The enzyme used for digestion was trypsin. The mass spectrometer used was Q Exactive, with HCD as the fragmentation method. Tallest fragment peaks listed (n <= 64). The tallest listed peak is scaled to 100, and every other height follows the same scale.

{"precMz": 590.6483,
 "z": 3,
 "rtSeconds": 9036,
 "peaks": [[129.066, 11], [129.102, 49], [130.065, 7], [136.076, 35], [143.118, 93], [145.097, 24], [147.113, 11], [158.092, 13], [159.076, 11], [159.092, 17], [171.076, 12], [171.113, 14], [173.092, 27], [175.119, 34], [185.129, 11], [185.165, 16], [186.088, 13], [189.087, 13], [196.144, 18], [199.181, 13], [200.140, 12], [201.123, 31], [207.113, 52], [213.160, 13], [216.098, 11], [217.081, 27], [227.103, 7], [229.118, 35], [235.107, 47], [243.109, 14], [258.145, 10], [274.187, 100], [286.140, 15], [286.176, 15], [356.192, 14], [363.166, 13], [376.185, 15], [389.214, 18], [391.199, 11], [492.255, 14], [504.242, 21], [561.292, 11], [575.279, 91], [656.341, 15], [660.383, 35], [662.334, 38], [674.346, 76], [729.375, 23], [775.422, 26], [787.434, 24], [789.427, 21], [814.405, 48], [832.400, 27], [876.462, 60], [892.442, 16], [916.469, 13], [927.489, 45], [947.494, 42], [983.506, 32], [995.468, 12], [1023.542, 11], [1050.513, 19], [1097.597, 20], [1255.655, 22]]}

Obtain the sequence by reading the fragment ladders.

The neutral mass of the precursor (m/z 590.6483, 3+) is 1768.923 Da.

From a start of water plus a proton (19.018), the y ions read from the C-terminal end:
y1 175.119: +156.101 = R
y2 274.187: +99.068 = V
y3 389.214: +115.027 = D
y4 504.242: +115.028 = D
y5 575.279: +71.037 = A
y6 674.346: +99.067 = V
y7 787.434: +113.088 = L/I
y8 916.469: +129.035 = E
y? 1255.655: +339.186 = a gap that this step does not resolve
Step from the final y ion to the whole peptide (MH+): 514.28 = a gap that this step does not resolve

From the N-terminus, the b series, with one proton (1.007) as its origin:
b1 171.113: +170.106 = L/I with the terminal +57.02
b2 286.140: +115.027 = D
b? 983.506: +697.366 = a gap that this step does not resolve

Across the two ladders, b 286.140 to the complement of y 1255.655: 229.14 = perhaps K + T (order unknown)

Combined: (+57.02)-LD[229.14 Da][339.186 Da]ELVADDVR. These steps give only the mass of each gap. Mass does not tell L from I, so L stands for either.

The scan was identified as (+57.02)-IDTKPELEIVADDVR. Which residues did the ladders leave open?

The gap of 229.14 is TK, calculated 229.143.
The gap of 339.186 is PEL, calculated 339.179.
Total: 1768.921 Da calculated, 1768.923 Da from the precursor.

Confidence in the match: 0.85
Peak assignments: y1 = 175.119 | y2 = 274.187 | y3 = 389.214 | y4 = 504.242 | y5 = 575.279 | y6 = 674.346 | y7 = 787.434 | y8 = 916.469 | y11 = 1255.655 | b1 = 171.113 | b2 = 286.140 | b4 2+ = 258.145 | b8 = 983.506 | b8 2+ = 492.255 | y1-NH3 = 158.092 | y6-H2O = 656.341 | a1 = 143.118